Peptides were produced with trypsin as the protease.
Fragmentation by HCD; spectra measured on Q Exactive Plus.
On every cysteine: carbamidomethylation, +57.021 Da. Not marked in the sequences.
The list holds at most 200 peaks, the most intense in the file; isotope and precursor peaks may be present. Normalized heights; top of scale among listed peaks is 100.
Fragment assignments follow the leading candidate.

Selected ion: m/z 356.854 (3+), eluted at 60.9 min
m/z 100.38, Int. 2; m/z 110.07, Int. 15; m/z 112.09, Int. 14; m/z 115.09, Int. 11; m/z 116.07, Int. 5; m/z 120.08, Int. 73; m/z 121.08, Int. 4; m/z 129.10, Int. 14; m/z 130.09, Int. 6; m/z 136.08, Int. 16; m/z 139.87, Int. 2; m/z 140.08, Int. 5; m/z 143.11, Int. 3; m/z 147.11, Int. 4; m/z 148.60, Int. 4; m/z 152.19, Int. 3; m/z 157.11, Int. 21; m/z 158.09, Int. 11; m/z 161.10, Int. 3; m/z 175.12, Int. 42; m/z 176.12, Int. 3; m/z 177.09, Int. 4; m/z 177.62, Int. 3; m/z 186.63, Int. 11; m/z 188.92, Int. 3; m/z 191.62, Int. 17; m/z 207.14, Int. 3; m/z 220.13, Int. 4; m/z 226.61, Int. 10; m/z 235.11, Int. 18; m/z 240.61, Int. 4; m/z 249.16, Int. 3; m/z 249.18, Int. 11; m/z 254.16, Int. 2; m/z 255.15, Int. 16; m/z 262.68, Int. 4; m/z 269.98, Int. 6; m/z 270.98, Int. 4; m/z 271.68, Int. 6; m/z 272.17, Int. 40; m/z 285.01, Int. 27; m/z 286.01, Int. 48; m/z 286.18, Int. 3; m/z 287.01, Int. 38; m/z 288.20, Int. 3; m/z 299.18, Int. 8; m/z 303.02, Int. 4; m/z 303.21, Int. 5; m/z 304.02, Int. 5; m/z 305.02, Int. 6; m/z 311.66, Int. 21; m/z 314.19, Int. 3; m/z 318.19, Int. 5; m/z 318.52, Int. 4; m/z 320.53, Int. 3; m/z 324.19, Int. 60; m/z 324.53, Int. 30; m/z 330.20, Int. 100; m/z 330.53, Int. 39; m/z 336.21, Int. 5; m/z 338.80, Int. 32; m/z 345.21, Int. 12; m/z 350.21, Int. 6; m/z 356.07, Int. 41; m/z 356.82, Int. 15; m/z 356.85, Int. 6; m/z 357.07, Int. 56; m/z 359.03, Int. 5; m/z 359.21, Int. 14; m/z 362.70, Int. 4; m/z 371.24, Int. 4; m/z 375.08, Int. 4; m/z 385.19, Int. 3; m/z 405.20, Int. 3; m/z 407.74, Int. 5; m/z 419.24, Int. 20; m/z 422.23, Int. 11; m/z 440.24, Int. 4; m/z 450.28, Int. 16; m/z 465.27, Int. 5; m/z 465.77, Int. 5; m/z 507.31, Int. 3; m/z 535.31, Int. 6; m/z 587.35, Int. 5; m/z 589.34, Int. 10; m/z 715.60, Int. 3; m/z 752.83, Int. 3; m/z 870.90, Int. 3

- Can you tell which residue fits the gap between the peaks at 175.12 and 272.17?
  They sit 97.05 apart, and that matches proline (P) (residue mass 97.05).

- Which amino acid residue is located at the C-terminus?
  Arginine, symbol R.

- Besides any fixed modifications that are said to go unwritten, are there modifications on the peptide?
  Yes, this peptide has phosphorylation on S3.

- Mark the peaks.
  immonium F = 120.08, precursor-H3PO4+++ = 324.19, y(1) = 175.12, y(2) = 272.17, precursor-H3PO4+++ M+1 = 324.53, b(2)++ = 157.11, y(3) = 419.24, b(3)-H3PO4++ = 191.62, y(2)-NH3 = 255.15, immonium R-NH3 = 112.09, y(1)-NH3 = 158.09, y(5) = 589.34, b(6)-H3PO4++ = 350.21, precursor+++ = 356.85, y(7)-H3PO4++ = 407.74, b(3)++ = 240.61, b(2)-NH3++ = 148.60, immonium F M+1 = 121.08, b(4)-H3PO4++ = 220.13, y(1) M+1 = 176.12

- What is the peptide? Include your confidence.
  1) RRS(+79.97)GLFPR (confidence 99%)

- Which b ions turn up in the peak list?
  b2 and b3.

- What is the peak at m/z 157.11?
  Ion: b(2)++. m/z: 157.11. Corresponds to the first 2 residues (RR), charge 2+.

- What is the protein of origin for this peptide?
  Rap1 GTPase-activating protein 2 (RAP1GAP2, Q684P5), residues 562 to 569.

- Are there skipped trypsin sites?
  The chain stayed uncut after R1 and R2, which makes 2.